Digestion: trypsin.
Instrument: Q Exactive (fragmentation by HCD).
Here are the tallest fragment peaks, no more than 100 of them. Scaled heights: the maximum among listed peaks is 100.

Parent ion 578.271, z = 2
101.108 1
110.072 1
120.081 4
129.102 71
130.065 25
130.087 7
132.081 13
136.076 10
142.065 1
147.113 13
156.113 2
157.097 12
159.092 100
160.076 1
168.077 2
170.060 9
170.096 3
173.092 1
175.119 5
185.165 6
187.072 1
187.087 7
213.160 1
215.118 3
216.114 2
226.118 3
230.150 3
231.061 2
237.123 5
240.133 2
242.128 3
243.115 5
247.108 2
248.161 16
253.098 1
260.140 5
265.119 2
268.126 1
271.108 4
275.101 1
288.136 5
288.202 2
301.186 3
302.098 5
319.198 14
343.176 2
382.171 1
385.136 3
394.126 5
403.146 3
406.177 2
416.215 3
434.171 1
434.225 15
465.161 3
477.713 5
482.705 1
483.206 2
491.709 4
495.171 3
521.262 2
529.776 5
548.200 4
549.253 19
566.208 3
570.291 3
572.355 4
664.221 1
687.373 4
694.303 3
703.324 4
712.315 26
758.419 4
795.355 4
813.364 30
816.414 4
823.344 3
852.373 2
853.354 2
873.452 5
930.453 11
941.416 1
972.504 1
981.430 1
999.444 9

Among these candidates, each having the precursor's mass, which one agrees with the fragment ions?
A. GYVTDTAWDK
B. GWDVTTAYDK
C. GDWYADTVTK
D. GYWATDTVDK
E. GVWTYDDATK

GVWTYDDATK, choice E.

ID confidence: 99%
Annotation: 159.092 -> imm(W) | 129.102 -> a2 | 813.364 -> y7 | 712.315 -> y6 | 549.253 -> y5 | 248.161 -> y2 | 434.225 -> y4 | 319.198 -> y3 | 147.113 -> y1 | 157.097 -> b2 | 136.076 -> imm(Y) | 999.444 -> y8 | 130.087 -> y1-NH3 | 394.126 -> int. YDD | 288.136 -> int. WT | 260.140 -> int. WT-CO | 237.123 -> int. TY-CO | 302.098 -> int. DDA | 795.355 -> y7-H2O | 491.709 -> y8-NH3++ | 403.146 -> int. DDAT | 495.171 -> int. TYDD | 230.150 -> y2-H2O | 694.303 -> y6-H2O | 416.215 -> y4-H2O | 301.186 -> y3-H2O | 465.161 -> int. YDDA | 265.119 -> int. TY | 247.108 -> int. TY-H2O | 343.176 -> b3 | 231.061 -> int. DD | 187.072 -> int. DA | 981.430 -> y8-H2O | 101.108 -> imm(K) | 173.092 -> int. AT